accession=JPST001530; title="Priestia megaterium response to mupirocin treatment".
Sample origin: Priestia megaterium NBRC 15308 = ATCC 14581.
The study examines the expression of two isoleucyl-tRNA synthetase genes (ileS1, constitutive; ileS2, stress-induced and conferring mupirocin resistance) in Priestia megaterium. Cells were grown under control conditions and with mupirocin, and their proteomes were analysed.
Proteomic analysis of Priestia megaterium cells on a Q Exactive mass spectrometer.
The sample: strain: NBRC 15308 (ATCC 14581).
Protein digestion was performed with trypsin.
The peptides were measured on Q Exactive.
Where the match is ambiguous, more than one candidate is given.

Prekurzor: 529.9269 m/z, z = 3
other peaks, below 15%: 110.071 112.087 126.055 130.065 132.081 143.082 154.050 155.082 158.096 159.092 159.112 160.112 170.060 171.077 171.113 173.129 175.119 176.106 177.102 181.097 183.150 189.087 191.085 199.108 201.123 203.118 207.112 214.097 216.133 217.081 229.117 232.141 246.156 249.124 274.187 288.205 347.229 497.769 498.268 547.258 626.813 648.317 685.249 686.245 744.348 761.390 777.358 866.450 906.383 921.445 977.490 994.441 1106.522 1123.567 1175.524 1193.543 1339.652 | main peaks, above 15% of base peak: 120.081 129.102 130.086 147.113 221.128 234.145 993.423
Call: TFSEETFRQDLSK
Confidence: 99%
Also possible: none
PTMs: none
Molecular formula: C69H106N18O25
Calculated mass: 1586.7577 Da
Bond coverage: 7 of 12
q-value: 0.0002
Species: Priestia megaterium
Precursor neutral mass: 1586.759 Da
Residues the ladder does not order: T1-F2, T6-D10
Peaks accounted for: 112.087 is immonium R-NH3, 120.081 is immonium F, 129.102 is y1-H2O, 130.086 is y1-NH3, 147.113 is y1, 173.129 is int. LS-CO, 189.087 is int. SE-CO, 201.123 is int. LS, 216.133 is y2-H2O, 217.081 is int. SE, 221.128 is a2, 229.117 is int. DL, 234.145 is y2, 249.124 is b2, 347.229 is y3, 497.769 is y8 2+, 498.268 is y8 2+ 13C, 626.813 is y10 2+, 1123.567 is y9, 1339.652 is y11